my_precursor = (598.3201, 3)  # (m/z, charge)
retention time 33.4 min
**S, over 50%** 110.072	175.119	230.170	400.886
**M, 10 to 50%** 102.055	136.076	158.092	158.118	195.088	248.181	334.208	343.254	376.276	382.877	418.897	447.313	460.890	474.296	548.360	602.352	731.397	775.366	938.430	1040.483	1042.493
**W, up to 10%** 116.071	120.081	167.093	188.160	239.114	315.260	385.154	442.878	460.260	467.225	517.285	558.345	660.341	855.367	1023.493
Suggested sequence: [TMT6plex]-ETAEN[Deamidated]YLGHTAK[TMT6plex] - 0.99
Mods: a TMT 6/10/11-plex tag on the N-terminus, deamidation on N5 and a TMT 6/10/11-plex tag on K12; Theoretical neutral mass: 1791.9409 Da; Error: -1.3 ppm; Share of listed intensity explained: 48%; Backbone bonds with an ion: 7 of 11; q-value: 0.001; Protein: Stress-70 protein, mitochondrial (Hspa9, P38647); Protein positions: 176-187; Species: Mus musculus; Order not fixed by the main ion series: E1-T2, A3-E4, L7-H9
Assignments: Imm-E at 102.055 | Imm-H at 110.072 | Imm-Y at 136.076 | intact tag at 230.170 | y4-H2O++ at 334.208 | y1 at 376.276 | y2 at 447.313 | b2 at 460.260 | y3 at 548.360 | b4 at 660.341 | b5 at 775.366 | b6 at 938.430

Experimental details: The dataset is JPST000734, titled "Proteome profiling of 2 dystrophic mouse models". Sample species: Mus musculus. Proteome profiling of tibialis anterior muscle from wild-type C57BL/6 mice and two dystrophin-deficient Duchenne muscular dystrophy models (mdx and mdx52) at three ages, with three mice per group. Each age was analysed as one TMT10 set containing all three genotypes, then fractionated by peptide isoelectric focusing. Experimental condition: strain: C57BL/6 background; material: tibialis anterior muscle; health: mixed: healthy and Duchenne muscular dystrophy models; multiplexed genotypes: wild type, mdx, mdx52 (3 mice each); fraction: IEF fraction 57. Protease for the digest: trypsin. MS2 spectra: HCD, acquired on Q Exactive.